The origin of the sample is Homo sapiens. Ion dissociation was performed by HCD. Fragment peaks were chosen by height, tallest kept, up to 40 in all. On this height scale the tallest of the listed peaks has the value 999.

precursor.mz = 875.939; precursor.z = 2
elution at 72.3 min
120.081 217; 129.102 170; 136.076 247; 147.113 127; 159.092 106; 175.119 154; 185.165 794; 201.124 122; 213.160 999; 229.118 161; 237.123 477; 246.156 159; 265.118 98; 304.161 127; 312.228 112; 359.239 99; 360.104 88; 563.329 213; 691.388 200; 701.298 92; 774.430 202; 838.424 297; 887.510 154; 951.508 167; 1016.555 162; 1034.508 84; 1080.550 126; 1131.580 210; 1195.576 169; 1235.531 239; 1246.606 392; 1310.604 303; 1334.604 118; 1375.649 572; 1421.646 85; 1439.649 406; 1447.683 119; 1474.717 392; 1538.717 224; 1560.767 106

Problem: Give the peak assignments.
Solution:
immonium F 120.08
a2 185.17
int(VE-CO) 201.12
b2 213.16
int(VE) 229.12
y2 246.16
b3 312.23
y3 359.24
int(EDD) 360.10
y5 563.33
y6 691.39
y7-CH4SO 774.43
y7 838.42
y8-CH4SO 887.51
y8 951.51
y9-CH4SO 1016.56
y9 1080.55
y10-CH4SO 1131.58
y10 1195.58
y11-CH4SO 1246.61
y11 1310.60
y12-CH4SO 1375.65
y12-H2O 1421.65
y12 1439.65
y13-CH4SO 1474.72
y13 1538.72

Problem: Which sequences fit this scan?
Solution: VLVEDDEIM(+15.99)QGFIRA
Conf.: very strong, 99%

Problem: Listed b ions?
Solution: b2 and b3.

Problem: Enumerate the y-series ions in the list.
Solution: y2, y3, y5, y6, y7, y8, y9, y10, y11, y12 and y13.

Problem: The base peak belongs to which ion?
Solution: The ion b2 accounts for m/z 213.160: the first 2 residues (VL), charge 1+.

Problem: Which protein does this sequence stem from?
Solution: Glycodelin (PAEP, P09466), residues 143 to 157.